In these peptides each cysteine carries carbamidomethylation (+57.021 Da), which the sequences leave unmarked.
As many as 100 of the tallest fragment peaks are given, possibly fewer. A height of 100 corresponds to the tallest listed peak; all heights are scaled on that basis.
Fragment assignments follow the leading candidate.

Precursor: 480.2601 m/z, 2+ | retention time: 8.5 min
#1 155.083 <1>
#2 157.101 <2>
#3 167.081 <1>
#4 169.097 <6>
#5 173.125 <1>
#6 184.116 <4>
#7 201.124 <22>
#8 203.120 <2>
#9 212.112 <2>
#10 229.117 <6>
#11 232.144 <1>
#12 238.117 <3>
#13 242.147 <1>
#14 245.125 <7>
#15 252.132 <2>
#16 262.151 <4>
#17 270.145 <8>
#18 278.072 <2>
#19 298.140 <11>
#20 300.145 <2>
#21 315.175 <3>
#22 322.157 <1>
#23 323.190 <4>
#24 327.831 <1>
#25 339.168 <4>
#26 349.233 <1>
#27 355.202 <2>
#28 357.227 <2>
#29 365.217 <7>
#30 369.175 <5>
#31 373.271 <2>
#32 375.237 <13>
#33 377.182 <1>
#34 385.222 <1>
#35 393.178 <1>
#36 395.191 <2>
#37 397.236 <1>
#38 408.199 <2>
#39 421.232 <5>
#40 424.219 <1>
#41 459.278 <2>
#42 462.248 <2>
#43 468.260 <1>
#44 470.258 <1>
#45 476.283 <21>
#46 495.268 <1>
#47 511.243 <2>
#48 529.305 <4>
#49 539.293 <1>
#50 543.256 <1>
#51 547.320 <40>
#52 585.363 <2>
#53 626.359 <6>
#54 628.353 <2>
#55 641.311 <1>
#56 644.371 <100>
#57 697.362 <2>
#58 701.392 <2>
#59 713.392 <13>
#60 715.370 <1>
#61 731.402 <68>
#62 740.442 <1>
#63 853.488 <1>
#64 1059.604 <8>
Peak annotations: 262.15 -> y2 +SR | 375.24 -> y3 +L | 476.28 -> y4 +T | 547.32 -> y5 +A | 644.37 -> y6 +P | 731.40 -> y7 +S | 229.12 -> b2 +EV | 245.13 -> y2-NH3 | 357.23 -> y3-H2O | 529.31 -> y5-H2O | 626.36 -> y6-H2O | 713.39 -> y7-H2O | 298.14 -> b3-H2O | 395.19 -> b4-H2O | 201.12 -> a2 | 169.10 -> internal PA | 252.13 -> internal PAT-H2O | 270.15 -> internal PAT | 470.26 -> internal PATLS
Likeliest peptide: EVSPATLSR, secure
Mods: none | Molecular formula: C40H70N12O15 | Monoisotopic mass: 958.5084 Da | Mass error: -2.8 ppm | Intensity explained: 77% | Measured neutral mass: 958.506 Da | Residues the ladder does not order: E1-V2, S8-R9

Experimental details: Sample origin: Halobacterium salinarum NRC-1. Experimental condition: strain: NRC-1; material: cell envelope extract; extract: cell envelope proteins, tryptic digest. Protein digestion was performed with trypsin. Data acquired on maXis.